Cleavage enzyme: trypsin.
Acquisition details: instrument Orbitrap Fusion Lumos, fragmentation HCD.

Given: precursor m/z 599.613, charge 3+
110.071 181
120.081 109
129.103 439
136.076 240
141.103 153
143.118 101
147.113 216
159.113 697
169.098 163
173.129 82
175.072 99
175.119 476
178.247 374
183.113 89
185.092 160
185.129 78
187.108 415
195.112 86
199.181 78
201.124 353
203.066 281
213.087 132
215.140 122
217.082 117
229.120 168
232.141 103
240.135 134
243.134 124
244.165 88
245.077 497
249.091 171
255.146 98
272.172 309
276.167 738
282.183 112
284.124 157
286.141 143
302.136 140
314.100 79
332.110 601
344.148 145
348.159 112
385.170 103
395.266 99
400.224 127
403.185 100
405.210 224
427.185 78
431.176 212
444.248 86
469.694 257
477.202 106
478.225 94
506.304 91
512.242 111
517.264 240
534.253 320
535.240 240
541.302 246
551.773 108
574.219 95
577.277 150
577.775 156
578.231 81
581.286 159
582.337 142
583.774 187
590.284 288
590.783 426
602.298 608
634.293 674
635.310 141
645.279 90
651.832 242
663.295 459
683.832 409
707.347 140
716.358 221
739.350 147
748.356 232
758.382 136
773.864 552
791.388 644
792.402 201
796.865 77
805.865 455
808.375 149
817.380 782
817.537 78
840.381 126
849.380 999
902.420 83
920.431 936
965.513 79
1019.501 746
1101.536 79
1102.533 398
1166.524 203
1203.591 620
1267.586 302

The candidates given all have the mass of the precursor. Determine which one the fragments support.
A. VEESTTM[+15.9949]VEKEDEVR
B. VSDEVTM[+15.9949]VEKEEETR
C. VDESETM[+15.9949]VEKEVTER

Answer B: VSDEVTM[+15.9949]VEKEEETR. Ion types: b and y; matched: 3 for A, 19 for B and 6 for C.

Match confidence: 0.99
Explained peaks: {"y14++": 849.380, "y7+": 920.431, "y14-CH4SO++": 817.380, "y8+": 1019.501, "y2+": 276.167, "a2+": 159.113, "y10++": 634.293, "y6+": 791.388, "y10-CH4SO+": 1203.591, "y10-CH4SO++": 602.298, "internal SDE": 332.110, "y13-CH4SO++": 773.864, "internal DE": 245.077, "y1+": 175.119, "y5+": 663.295, "y13++": 805.865, "b2+": 187.108, "y11++": 683.832, "y9-CH4SO+": 1102.533, "internal VT": 201.124, "y4+": 534.253, "y10+": 1267.586, "internal SD": 203.066, "y11-CH4SO++": 651.832, "y12++": 748.356, "y3+": 405.210, "b4+": 431.176, "y9+": 1166.524, "y9++": 583.774, "internal TM[+15.9949]": 249.091, "internal EV": 229.120, "b2-H2O+": 169.098, "b3-H2O+": 284.124, "y12-H2O++": 739.350, "internal DEV": 344.148, "b3+": 302.136, "y14-H2O++": 840.381, "internal DE-CO": 217.082, "internal VTM[+15.9949]": 348.159, "b5-H2O+": 512.242, "y9-CH4SO++": 551.773, "internal EVTM[+15.9949]": 477.202, "a4+": 403.185, "internal SD-CO": 175.072, "y5-H2O+": 645.279, "internal VT-H2O": 183.113, "y7-H2O+": 902.420, "internal VT-CO": 173.129, "internal SDE-H2O": 314.100, "y13-H2O++": 796.865}